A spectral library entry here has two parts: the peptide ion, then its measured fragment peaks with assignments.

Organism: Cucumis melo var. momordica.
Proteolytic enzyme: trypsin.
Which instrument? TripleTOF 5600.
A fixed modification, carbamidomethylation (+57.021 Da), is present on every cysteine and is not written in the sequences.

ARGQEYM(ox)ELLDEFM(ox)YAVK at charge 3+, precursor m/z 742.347
BEGIN PEAKS
102.055 <85> [imm(E)]
120.080 <87> [imm(F)]
129.101 <62> [y1-H2O]
130.070 <61>
136.076 <245> [imm(Y)]
147.113 <99> [y1]
173.127 <400>
201.123 <72>
426.683 <67> [b7²⁺]
480.281 <61> [y4]
539.193 <78>
542.268 <164> [b5]
571.351 <124>
595.285 <70> [b10-H2O²⁺]
627.314 <104> [y5]
677.322 <61>
705.334 <217> [b6]
715.371 <77>
774.380 <137> [y6]
852.363 <180> [b7]
860.437 <92>
902.464 <67>
903.430 <257> [y7]
917.413 <100> [b8-CH4SO]
954.449 <234>
981.406 <1000> [b8]
981.414 <154> [b16-H2O²⁺]
1015.566 <72>
1018.454 <923> [y8]
1030.377 <125>
1067.545 <221> [y9-CH4SO]
1094.480 <63>
1094.492 <444> [b9]
1104.568 <134>
1113.536 <63> [y9-H2O]
1131.536 <705> [y9]
1143.516 <69>
1373.680 <81> [y11]
1483.807 <232>
2024.091 <62>
END PEAKS
Match probability: 99%

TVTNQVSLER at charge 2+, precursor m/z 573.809
BEGIN PEAKS
120.080 <167>
129.100 <65>
136.076 <81>
170.059 <81>
173.129 <335> [a2]
175.120 <107> [y1]
183.104 <49>
187.089 <96>
200.138 <49>
201.125 <293> [b2]
227.171 <49>
301.177 <65>
344.151 <64>
428.249 <73> [int. QVSL]
433.211 <64>
451.746 <65>
473.750 <81> [y8²⁺]
492.226 <80>
504.274 <193> [y4]
508.232 <64>
545.283 <65>
556.294 <68>
603.344 <247> [y5]
614.374 <65>
637.303 <65>
643.336 <64> [b6]
712.906 <64>
716.296 <64>
731.393 <170> [y6]
732.687 <64>
736.308 <75>
738.309 <74>
819.322 <81>
845.452 <244> [y7]
861.342 <50>
929.447 <65>
929.453 <81> [y8-NH3]
943.343 <54>
946.496 <1000> [y8]
959.368 <73>
END PEAKS
Match probability: 99%